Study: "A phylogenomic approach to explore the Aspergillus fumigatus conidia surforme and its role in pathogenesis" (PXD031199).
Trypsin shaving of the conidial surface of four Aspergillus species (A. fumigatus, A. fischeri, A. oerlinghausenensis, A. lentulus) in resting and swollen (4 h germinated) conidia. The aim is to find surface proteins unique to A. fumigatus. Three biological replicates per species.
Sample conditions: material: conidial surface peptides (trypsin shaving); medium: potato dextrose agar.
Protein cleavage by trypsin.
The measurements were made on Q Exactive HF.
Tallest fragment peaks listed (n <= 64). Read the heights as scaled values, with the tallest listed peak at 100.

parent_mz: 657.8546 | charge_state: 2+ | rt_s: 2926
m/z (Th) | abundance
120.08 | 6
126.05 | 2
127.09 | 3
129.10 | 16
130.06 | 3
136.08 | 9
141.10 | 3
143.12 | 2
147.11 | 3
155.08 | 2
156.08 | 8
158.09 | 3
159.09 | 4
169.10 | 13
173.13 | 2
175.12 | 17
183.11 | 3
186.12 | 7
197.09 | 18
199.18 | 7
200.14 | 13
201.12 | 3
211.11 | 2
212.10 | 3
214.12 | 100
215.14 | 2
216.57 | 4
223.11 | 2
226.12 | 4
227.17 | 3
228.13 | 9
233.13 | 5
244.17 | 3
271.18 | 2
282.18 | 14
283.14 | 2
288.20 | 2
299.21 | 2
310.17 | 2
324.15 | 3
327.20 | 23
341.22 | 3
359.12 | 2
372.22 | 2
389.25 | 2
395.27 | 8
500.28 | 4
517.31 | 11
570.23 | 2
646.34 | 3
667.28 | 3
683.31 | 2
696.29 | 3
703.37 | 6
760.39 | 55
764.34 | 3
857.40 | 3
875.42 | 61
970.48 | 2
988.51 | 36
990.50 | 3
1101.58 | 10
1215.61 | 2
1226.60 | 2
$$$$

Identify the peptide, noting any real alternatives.
VNLLDGGEQTLR [very strong]

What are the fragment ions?
b2 = 214.12, y8 = 875.42, y7 = 760.39, y9 = 988.51, b3 = 327.20, b2-17 = 197.09, y1 = 175.12, internal NL-28 = 200.14, y4 = 517.31, internal NL = 228.13, a2 = 186.12, internal LL-28 = 199.18, y6 = 703.37, y4-17 = 500.28, internal LL = 227.17, internal NLL = 341.22, y1-17 = 158.09, internal DGGE = 359.12, y3 = 389.25, y2 = 288.20, a3 = 299.21, b3-17 = 310.17, y3-17 = 372.22, y2-17 = 271.18

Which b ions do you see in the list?
b2 and b3.